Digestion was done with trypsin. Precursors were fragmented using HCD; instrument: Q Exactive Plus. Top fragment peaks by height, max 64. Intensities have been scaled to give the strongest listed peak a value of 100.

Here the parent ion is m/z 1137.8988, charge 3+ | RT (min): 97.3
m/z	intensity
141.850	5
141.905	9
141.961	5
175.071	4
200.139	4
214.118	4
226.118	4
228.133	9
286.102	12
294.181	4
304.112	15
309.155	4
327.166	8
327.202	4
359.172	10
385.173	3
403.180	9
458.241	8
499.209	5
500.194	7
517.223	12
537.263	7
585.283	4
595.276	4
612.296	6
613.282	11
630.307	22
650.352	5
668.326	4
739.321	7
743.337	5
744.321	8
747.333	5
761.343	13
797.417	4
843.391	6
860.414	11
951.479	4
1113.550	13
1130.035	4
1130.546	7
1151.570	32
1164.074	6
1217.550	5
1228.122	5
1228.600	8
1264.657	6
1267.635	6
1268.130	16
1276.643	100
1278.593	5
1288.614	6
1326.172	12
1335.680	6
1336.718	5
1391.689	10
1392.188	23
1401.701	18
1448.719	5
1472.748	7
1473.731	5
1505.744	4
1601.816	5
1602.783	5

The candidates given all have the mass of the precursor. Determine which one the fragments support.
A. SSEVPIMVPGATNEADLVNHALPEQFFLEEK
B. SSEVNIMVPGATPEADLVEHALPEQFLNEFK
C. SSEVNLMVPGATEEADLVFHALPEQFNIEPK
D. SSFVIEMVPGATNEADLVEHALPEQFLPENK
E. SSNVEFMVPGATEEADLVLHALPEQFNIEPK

It is B, SSEVNIMVPGATPEADLVEHALPEQFLNEFK. Count of matched b and y ions: 4 for A, 22 for B, 13 for C, 1 for D and 2 for E.

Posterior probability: 0.99
Ions assigned:
- b2, 175.071
- int(NI-CO), 200.139
- int(VN), 214.118
- int(PGA), 226.118
- int(NI), 228.133
- b3-H2O, 286.102
- y2, 294.181
- b3, 304.112
- int(PGAT), 327.166
- int(VNI), 327.202
- int(NIM), 359.172
- b4-H2O, 385.173
- b4, 403.180
- int(VNIM), 458.241
- b5-H2O, 499.209
- b5-NH3, 500.194
- b5, 517.223
- y4, 537.263
- b6-H2O, 612.296
- b6-NH3, 613.282
- b6, 630.307
- y5, 650.352
- b7-H2O, 743.337
- b7-NH3, 744.321
- b7, 761.343
- y6, 797.417
- b8-NH3, 843.391
- b8, 860.414
- y19(2+), 1113.550
- y9, 1151.570
- y20(2+), 1164.074
- y22(2+), 1228.122
- y10, 1264.657
- y23-H2O(2+), 1267.635
- y23-NH3(2+), 1268.130
- y23(2+), 1276.643
- y24(2+), 1326.172
- y11, 1335.680
- y25(2+), 1391.689
- y25(2+) isotope, 1392.188
- y12, 1472.748
- y13, 1601.816